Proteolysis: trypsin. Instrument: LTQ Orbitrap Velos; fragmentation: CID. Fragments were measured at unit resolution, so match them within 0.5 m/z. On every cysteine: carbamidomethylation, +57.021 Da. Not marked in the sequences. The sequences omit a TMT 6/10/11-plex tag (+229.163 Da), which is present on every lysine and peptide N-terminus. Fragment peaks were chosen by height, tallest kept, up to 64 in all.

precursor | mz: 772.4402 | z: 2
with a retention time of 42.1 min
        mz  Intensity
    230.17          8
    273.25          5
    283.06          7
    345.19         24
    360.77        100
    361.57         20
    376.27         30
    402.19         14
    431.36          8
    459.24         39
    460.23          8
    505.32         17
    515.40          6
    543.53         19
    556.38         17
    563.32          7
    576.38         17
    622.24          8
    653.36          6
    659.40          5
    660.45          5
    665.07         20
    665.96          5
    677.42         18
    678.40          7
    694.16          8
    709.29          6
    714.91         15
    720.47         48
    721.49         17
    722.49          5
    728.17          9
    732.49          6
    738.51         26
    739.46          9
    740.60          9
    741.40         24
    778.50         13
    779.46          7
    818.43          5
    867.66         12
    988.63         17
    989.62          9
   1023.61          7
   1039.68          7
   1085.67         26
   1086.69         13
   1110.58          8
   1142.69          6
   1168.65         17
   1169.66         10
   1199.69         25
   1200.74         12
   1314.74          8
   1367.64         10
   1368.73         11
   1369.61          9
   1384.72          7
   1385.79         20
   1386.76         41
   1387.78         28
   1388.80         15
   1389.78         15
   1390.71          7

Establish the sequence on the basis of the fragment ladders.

Precursor (2+) at m/z 772.4402: neutral mass 1542.866 Da.

y ladder, read from the C-terminal end, beginning with water plus a proton (19.018):
y1 376.27: +357.25 = K(+229.16)
y2 505.32: +129.05 = E
y3 576.38: +71.06 = A
y4 677.42: +101.04 = T
y5 778.50: +101.08 = T
y7 988.63: +210.13 = a gap that fits L/I + P (order open)
y8 1085.67: +97.04 = P
y9 1142.69: +57.02 = G
y10 1199.69: +57.00 = G
From the final y ion to the whole peptide (MH+): 344.18 = D with the terminal +229.16

Here is the b series, read from the N-terminus and starting from a proton (1.007):
b1 345.19: +344.18 = D with the terminal +229.16
b2 402.19: +57.00 = G
b3 459.24: +57.05 = G
b4 556.38: +97.14 = P
b5 653.36: +96.98 = P
b ion 1039.68: +386.32 = a gap (residues unknown)
b ion 1168.65: +128.97 = E
Whole peptide (MH+, less water) minus the last b ion: 357.21 = K(+229.16)

The complement of y 778.50 lies 113.02 from b 653.36: L/I

So the match is DGGPPLTTAEK, and its mass works out to 1542.866 Da. The mass differences alone cannot distinguish L from I.

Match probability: 99%
Fragment assignments: b_1 at 345.19, y_1 at 376.27, b_2 at 402.19, a_3 at 431.36, b_3 at 459.24, b_3 iso1 at 460.23, y_2 at 505.32, y_8(2+) at 543.53, b_4 at 556.38, y_3 at 576.38, b_5 at 653.36, y_4-H2O at 659.40, y_4 at 677.42, y_4 iso1 at 678.40, y_5 at 778.50, y_5 iso1 at 779.46, y_7 at 988.63, y_7 iso1 at 989.62, b_9 at 1039.68, y_8 at 1085.67, y_8 iso1 at 1086.69, y_9 at 1142.69, b_10 at 1168.65, b_10 iso1 at 1169.66, y_10 at 1199.69, y_10 iso1 at 1200.74